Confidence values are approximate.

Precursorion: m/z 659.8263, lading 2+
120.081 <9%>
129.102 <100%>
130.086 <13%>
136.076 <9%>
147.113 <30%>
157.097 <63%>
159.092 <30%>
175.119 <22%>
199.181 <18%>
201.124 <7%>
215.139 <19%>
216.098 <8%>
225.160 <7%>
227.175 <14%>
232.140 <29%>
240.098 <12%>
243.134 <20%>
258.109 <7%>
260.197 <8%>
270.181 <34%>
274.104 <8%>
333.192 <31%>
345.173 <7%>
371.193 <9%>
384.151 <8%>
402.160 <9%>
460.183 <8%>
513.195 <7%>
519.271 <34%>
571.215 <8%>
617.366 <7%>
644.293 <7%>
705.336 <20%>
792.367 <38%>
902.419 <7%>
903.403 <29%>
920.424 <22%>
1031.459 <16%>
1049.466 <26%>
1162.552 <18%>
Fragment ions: {"y1": 147.113, "y2": 333.192, "y3": 519.271, "y5": 705.336, "y6": 792.367, "y7": 920.424, "y8": 1049.466, "y9": 1162.552, "b1": 157.097, "b2": 270.181, "y1-17": 130.086, "y7-18": 902.419, "y7-17": 903.403, "y8-18": 1031.459, "a1": 129.102, "internal LE-28": 215.139, "internal QS": 216.098, "internal EQ-18": 240.098, "internal LE": 243.134, "internal EQ": 258.109, "internal SGE": 274.104, "internal LEQ": 371.193, "internal EQSG": 402.160, "internal SGEW": 460.183, "imm. W": 159.092}
Rank 1: [Carbamyl]-ILEQSGEWWK, probability 0.99
Chemical formula: C61H87N15O18
Explained intensity: 79%
Bonds covered: 8 of 9
From protein: Tyrosine-protein kinase Lck (LCK, P06239)
Location: 90-99
Organism: Homo sapiens
Neutral mass: 1317.638 Da
Residues whose order the peaks leave open: G6-E7

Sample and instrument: Species of origin: Homo sapiens. Conditions of this sample: clinical group: histologically normal; time: adult; material: CD4+ T cells; extract: basic reversed-phase peptide fractionation; method: basic reversed-phase fractionation, LTQ Orbitrap Elite; fraction: 20. Protease for the digest: trypsin. The method of fragmentation was HCD.